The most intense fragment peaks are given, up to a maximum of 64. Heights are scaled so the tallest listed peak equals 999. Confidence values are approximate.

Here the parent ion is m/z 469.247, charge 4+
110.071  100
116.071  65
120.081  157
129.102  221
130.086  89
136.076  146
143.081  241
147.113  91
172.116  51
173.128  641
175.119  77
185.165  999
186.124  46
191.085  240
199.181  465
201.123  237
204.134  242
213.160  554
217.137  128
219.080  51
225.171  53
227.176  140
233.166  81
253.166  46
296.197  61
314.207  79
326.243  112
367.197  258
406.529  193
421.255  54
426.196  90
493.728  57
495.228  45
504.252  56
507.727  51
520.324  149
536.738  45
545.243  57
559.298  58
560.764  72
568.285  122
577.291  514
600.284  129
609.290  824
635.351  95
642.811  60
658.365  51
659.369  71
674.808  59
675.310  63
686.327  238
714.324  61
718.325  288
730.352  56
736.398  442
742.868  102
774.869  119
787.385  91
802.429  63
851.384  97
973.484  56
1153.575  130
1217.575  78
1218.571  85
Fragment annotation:
- 110.071: imm H
- 129.102: y1-H2O
- 130.086: y1-NH3
- 136.076: imm Y
- 147.113: y1
- 173.128: int LS-CO
- 185.165: a2
- 186.124: y2-H2O
- 191.085: int SM-CO
- 199.181: int IL-CO
- 201.123: int LS
- 204.134: y2
- 213.160: b2
- 219.080: int SM
- 227.176: int IL
- 296.197: int ILS-H2O
- 314.207: int ILS
- 326.243: b3
- 367.197: y3
- 406.529: y10+++
- 504.252: y4
- 560.764: y9++
- 577.291: y10-CH4SO++
- 600.284: y10-H2O++
- 609.290: y10++
- 642.811: y11-CH4SO++
- 674.808: y11++
- 675.310: y11++ isotope
- 686.327: y12-CH4SO++
- 714.324: int PM(+15.99)SRPE
- 718.325: y12++
- 730.352: y6
- 742.868: y13-CH4SO++
- 774.869: y13++
- 973.484: y8
- 1153.575: y10-CH4SO
- 1217.575: y10
- 1218.571: y10 isotope
Top hit: IVILSMPM(+15.99)SRPEHYGK, probability 99%
Modified residues: oxidation on M8
Explained intensity: 76%
Protein match: AMMECR1 domain-containing protein (Q6EXA5)
Location: 131-146
Organism: Dehalobacter restrictus
Observed mass: 1872.959 Da
Residues the ladder does not order: I1-V2, S9-R10, P11-E12

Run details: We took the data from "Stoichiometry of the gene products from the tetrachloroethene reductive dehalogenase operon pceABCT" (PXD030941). Sample: Dehalobacter restrictus. Proteolysis: trypsin. Spectra were recorded on Orbitrap Exploris 480 using HCD fragmentation.